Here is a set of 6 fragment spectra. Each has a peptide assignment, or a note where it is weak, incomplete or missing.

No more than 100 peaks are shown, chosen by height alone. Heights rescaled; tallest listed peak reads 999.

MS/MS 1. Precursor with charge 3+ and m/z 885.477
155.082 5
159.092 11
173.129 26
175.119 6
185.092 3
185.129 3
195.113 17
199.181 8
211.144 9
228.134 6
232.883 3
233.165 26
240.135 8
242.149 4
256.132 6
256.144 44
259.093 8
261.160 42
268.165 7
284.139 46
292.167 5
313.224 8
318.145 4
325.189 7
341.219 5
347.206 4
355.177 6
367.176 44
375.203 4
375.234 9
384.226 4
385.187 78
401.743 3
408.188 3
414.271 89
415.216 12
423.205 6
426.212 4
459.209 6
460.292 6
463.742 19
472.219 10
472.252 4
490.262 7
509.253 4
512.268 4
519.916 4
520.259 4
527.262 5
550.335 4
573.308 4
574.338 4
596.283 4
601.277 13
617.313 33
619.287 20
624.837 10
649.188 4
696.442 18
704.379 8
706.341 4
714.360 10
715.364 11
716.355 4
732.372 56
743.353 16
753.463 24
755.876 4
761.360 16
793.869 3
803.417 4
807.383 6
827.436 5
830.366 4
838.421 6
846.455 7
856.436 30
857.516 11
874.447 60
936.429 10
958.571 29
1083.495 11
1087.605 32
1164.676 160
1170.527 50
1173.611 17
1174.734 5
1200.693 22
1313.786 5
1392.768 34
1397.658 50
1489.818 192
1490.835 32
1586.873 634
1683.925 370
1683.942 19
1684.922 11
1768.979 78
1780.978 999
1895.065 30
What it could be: {"AAPWTSFLPPPPPMPGSGLGPGKPGLK": 0.90}
Modified residues: none
Explained intensity: 82%
Measured neutral mass: 2653.409 Da
Fragment assignments: 155.082 [internal-PG] | 159.092 [imm(W)] | 195.113 [internal-PP] | 211.144 [internal-LP] | 228.134 [internal-GLG] | 233.165 [internal-FL-CO] | 240.135 [b3] | 256.144 [internal-PW-CO] | 261.160 [internal-FL] | 268.165 [internal-LGP] | 284.139 [internal-PW] | 292.167 [internal-PPP] | 325.189 [internal-GLGP] | 355.177 [internal-APW] | 367.176 [internal-PWT-H2O] | 385.187 [internal-PWT] | 414.271 [y4] | 423.205 [internal-PPPM] | 426.212 [b4] | 472.219 [internal-PWTS] | 509.253 [b5-H2O] | 520.259 [internal-PPPPM] | 527.262 [b5] | 550.335 [internal-PGKPGL] | 596.283 [b6-H2O] | 617.313 [internal-PPPPPM] | 619.287 [internal-PWTSF] | 696.442 [y7] | 732.372 [internal-PWTSFL] | 743.353 [b7-H2O] | 753.463 [y8] | 761.360 [b7] | 846.455 [a8] | 856.436 [b8-H2O] | 874.447 [b8] | 1164.676 [y13] | 1392.768 [y15] | 1489.818 [y16] | 1586.873 [y17] | 1683.925 [y18] | 1684.922 [y18+i] | 1780.978 [y19]

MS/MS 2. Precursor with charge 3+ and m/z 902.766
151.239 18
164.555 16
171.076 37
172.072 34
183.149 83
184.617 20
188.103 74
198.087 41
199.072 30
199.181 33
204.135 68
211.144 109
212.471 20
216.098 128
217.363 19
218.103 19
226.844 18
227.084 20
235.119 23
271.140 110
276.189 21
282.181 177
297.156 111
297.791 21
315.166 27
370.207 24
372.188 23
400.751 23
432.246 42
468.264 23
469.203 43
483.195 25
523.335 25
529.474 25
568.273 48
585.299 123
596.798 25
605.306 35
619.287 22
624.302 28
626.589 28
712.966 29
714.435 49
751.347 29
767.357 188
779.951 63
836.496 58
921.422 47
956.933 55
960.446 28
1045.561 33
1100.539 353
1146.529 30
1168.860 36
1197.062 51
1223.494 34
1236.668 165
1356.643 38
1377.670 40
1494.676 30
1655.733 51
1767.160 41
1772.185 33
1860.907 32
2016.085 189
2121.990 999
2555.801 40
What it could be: {"NTVGNVPLAWYDEFPHVGYDLDGK": 0.90}
Modified residues: none
Explained intensity: 63%
Protein: Ribosome biogenesis protein BOP1 (Bop1, P97452)
Protein's organism: Mus musculus
Measured neutral mass: 2705.276 Da
Fragment assignments: 172.072 [internal-GN] | 183.149 [internal-PL-CO] | 188.103 [a2] | 198.087 [b2-H2O] | 199.072 [b2-NH3] | 204.135 [y2] | 211.144 [internal-PL] | 216.098 [b2] | 235.119 [internal-PH] | 271.140 [internal-VGN] | 282.181 [internal-PLA] | 297.156 [b3-H2O] | 315.166 [b3] | 370.207 [internal-VGNV] | 372.188 [b4] | 432.246 [y4] | 468.264 [internal-PLAW] | 469.203 [b5-NH3] | 568.273 [b6-NH3] | 585.299 [b6] | 624.302 [y11(2+)] | 767.357 [y7] | 1100.539 [y10] | 2121.990 [y18]

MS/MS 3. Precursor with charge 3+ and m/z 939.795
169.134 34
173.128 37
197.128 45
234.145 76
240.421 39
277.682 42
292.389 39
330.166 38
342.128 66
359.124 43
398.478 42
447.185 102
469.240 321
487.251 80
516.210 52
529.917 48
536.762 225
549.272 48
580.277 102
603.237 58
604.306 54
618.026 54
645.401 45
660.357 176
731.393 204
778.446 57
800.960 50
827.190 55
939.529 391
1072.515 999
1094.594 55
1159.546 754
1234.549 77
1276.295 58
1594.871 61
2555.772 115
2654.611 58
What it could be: {"SLGTGAPVIESPYGESISPEDAPESISK": 0.60, "anything else": 0.40}
Measured neutral mass: 2816.363 Da
Fragment assignments: 169.134 [internal-PV-CO] | 173.128 [a2] | 197.128 [internal-PV] | 234.145 [y2] | 330.166 [internal-IES] | 342.128 [internal-PED] | 447.185 [internal-PYGE] | 469.240 [b6-H2O] | 487.251 [b6] | 536.762 [y10(2+)] | 580.277 [y11(2+)] | 660.357 [y6] | 731.393 [y7] | 778.446 [b9-H2O] | 1072.515 [y10] | 1159.546 [y11]

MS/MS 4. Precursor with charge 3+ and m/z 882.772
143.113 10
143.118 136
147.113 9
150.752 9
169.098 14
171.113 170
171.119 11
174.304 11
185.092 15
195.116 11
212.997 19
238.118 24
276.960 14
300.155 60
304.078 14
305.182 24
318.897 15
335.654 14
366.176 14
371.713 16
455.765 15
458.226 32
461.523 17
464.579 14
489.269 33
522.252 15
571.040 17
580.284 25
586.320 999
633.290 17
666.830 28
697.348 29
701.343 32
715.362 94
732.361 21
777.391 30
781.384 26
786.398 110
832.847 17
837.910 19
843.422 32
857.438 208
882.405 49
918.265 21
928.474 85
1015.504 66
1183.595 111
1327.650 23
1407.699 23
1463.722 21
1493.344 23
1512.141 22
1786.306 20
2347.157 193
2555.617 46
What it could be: {"AVEPSEVQHVTAASGPASAAAEPPSTGK": 0.90}
Modified residues: none
Explained intensity: 77%
Protein: Serine/Arginine-related protein 53 (Rsrc1, Q9DBU6)
Protein's organism: Mus musculus
Measured neutral mass: 2645.294 Da
Fragment assignments: 143.118 [a2] | 147.113 [y1] | 169.098 [internal-PA] | 171.113 [b2] | 185.092 [internal-PS] | 300.155 [b3] | 305.182 [y3] | 489.269 [y5] | 586.320 [y6] | 697.348 [y7-H2O] | 715.362 [y7] | 732.361 [b15(2+)] | 786.398 [y8] | 857.438 [y9] | 928.474 [y10] | 1015.504 [y11] | 1183.595 [y13] | 1327.650 [y15] | 1463.722 [b15] | 2347.157 [y25]

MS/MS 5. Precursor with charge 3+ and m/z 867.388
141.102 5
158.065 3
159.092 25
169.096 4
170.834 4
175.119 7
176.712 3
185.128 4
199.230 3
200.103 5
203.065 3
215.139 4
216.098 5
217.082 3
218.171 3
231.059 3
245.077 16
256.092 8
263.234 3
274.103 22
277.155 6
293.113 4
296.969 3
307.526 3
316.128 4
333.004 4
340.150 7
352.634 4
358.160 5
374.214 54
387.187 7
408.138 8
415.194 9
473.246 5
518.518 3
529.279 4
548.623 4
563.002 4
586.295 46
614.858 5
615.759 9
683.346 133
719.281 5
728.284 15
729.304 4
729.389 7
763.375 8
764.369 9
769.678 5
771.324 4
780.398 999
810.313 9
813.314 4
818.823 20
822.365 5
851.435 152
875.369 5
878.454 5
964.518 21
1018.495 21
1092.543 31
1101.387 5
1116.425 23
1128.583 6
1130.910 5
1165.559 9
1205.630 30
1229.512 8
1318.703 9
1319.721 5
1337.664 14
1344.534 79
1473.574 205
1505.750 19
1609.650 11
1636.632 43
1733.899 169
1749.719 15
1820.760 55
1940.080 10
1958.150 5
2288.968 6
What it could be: {"WESHGESSSELDEYLAPPPDAQR": 0.90}
Modified residues: none
Explained intensity: 80%
Protein: NAC-alpha domain-containing protein 1 (Nacad, Q5SWP3)
Protein's organism: Mus musculus
Measured neutral mass: 2599.142 Da
Fragment assignments: 141.102 [internal-AP-CO] | 159.092 [imm(W)] | 169.096 [internal-AP] | 175.119 [y1] | 185.128 [internal-LA] | 200.103 [internal-AQ] | 217.082 [internal-ES] | 245.077 [internal-DE] | 256.092 [internal-GES-H2O] | 274.103 [internal-GES] | 277.155 [internal-YL] | 293.113 [internal-EY] | 316.128 [b2] | 340.150 [internal-ELD-H2O] | 358.160 [internal-ELD] | 374.214 [y3] | 408.138 [internal-DEY] | 586.295 [y5] | 683.346 [y6] | 728.284 [b13-H2O(2+)] | 763.375 [y7-NH3] | 780.398 [y7] | 813.314 [b7] | 818.823 [b14(2+)] | 851.435 [y8] | 875.369 [b15(2+)] | 964.518 [y9] | 1116.425 [b10] | 1229.512 [b11] | 1344.534 [b12] | 1473.574 [b13] | 1636.632 [b14] | 1749.719 [b15] | 1820.760 [b16]

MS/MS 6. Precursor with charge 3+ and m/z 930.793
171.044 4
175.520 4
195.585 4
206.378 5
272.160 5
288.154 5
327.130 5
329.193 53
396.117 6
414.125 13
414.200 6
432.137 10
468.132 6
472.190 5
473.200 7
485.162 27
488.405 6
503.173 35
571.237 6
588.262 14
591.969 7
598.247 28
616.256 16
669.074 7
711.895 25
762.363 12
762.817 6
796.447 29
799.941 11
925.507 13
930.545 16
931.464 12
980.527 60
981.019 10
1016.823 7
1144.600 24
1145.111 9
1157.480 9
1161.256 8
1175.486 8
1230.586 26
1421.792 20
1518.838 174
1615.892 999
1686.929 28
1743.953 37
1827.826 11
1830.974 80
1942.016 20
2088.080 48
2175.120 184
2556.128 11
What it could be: {"SDGGDALSEQSGAPPPSTLVQGPQGKPGR": 0.90}
Modified residues: none
Explained intensity: 86%
Protein: C1q-related factor (C1ql1, O88992)
Protein's organism: Mus musculus
Measured neutral mass: 2789.357 Da
Fragment assignments: 272.160 [internal-ALS] | 329.193 [y3] | 414.125 [b5-H2O] | 432.137 [b5] | 485.162 [b6-H2O] | 503.173 [b6] | 588.262 [a7] | 598.247 [b7-H2O] | 616.256 [b7] | 796.447 [y8] | 799.941 [y16-NH3(2+)] | 1144.600 [y23(2+)] | 1145.111 [y23(2+)+i] | 1157.480 [b13-H2O] | 1175.486 [b13] | 1421.792 [y14] | 1518.838 [y15] | 1615.892 [y16] | 1686.929 [y17] | 1743.953 [y18] | 1830.974 [y19] | 1942.016 [y20-NH3] | 2088.080 [y21] | 2175.120 [y22]

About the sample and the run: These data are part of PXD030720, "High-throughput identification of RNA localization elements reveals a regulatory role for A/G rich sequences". Sample organism: Mus musculus. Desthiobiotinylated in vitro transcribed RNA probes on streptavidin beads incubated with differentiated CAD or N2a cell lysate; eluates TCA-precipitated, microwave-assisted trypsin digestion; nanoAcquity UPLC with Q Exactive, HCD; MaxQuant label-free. The peptides result from digestion with trypsin. The measurements were made on Q Exactive HF. Note that fragments of known charge are reported as if singly charged.